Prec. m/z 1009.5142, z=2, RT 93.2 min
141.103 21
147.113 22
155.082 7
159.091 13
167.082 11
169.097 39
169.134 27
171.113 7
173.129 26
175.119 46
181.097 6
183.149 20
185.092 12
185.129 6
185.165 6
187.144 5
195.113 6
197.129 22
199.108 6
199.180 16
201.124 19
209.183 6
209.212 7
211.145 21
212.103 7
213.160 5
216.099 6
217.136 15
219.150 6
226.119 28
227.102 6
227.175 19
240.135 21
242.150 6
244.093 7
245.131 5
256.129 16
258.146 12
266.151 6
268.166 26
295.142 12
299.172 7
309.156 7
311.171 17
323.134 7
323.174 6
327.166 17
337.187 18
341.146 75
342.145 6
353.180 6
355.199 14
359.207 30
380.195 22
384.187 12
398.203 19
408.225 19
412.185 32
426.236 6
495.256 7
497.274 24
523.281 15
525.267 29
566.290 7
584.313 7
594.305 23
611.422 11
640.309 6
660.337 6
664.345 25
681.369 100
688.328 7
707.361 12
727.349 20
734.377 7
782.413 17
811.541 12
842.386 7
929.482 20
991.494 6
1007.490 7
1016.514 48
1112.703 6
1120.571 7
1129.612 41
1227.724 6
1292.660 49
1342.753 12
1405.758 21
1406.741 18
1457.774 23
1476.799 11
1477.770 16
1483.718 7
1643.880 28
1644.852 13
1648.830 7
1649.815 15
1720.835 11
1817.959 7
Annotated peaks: 175.119 [y1 +R]; 359.207 [y3 +PS]; 584.313 [y5 +PQ]; 681.369 [y6 +P]; 782.413 [y7 +T]; 929.482 [y8 +F]; 1016.514 [y9 +S]; 1129.612 [y10 +L]; 1292.660 [y11 +Y]; 1405.758 [y12 +L]; 1476.799 [y13 +A]; 1648.830 [y15 +GD]; 201.124 [b2 +SL]; 426.236 [b5 +PAG]; 664.345 [y6-NH3]; 408.225 [b5-H2O]; 707.361 [b8-H2O]; 173.129 [a2]; 226.119 [int(PAG)]; 244.093 [int(AGD)]; 323.174 [int(PPQ)]; 341.146 [int(PAGD)]; 412.185 [int(PAGDA)]; 525.267 [int(PAGDAL)]
Rank 1: SLPAGDALYLSFTPPQPSR with an M+1 precursor, 55%
Neutral mass: 2017.014 Da (M+1 peak)

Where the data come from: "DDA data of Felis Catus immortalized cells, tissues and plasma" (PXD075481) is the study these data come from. Species: Felis catus. Experimental condition: material: brain tissue; health: healthy. Protease: trypsin. Instrument used: Q Exactive HF. Fragmentation used: HCD.